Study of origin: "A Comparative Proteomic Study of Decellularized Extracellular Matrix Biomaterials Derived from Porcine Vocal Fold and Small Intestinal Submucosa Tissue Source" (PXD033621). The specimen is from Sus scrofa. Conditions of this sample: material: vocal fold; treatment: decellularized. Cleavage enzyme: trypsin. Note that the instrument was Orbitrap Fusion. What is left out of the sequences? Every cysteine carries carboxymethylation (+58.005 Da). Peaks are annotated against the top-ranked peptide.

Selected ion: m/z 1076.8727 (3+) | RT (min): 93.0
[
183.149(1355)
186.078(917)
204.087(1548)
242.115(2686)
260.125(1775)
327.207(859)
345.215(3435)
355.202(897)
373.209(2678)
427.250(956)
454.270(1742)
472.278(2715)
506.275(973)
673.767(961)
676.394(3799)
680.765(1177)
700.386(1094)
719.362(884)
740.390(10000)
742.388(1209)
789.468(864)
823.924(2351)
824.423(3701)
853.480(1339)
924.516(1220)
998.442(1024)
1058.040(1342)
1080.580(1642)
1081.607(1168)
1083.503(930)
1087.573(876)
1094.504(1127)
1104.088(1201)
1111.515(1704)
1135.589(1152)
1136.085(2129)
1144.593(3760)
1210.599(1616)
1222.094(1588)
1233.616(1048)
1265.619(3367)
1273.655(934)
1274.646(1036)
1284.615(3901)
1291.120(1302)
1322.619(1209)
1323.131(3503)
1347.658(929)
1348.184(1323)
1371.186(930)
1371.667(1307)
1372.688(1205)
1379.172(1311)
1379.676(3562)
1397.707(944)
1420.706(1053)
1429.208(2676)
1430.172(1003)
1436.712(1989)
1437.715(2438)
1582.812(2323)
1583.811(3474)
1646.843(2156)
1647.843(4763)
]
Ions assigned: y(4) = 506.28 | y(6) = 740.39 | y(7) = 853.48 | y(8) = 924.52 | y(9) = 1087.57 | y(10) = 1144.59 | y(11) = 1273.66 | y(12) = 1436.71 | y(14) = 1646.84 | y(14)++ = 823.92 | y(20)++ = 1135.59 | y(24)++ = 1322.62 | y(25)++ = 1379.17 | b(3) = 260.13 | b(4) = 373.21 | b(5) = 472.28 | b(7) = 700.39 | b(27)++ = 1397.71 | y(6)-CH4SO = 676.39 | b(3)-H2O = 242.12 | b(4)-H2O = 355.20 | b(5)-H2O = 454.27 | b(25)-H2O++ = 1284.62 | a(4) = 345.22 | y(14)++ isotope = 824.42 | y(20)++ isotope = 1136.09 | y(24)++ isotope = 1323.13 | y(25)++ isotope = 1379.68 | y(12) isotope = 1437.72
Sequence: TTGIVLDSGDGVTH[+15.9949]NVPIYEGYALPHAIM[+15.9949]R, 0.65
Measured neutral mass: 3227.596 Da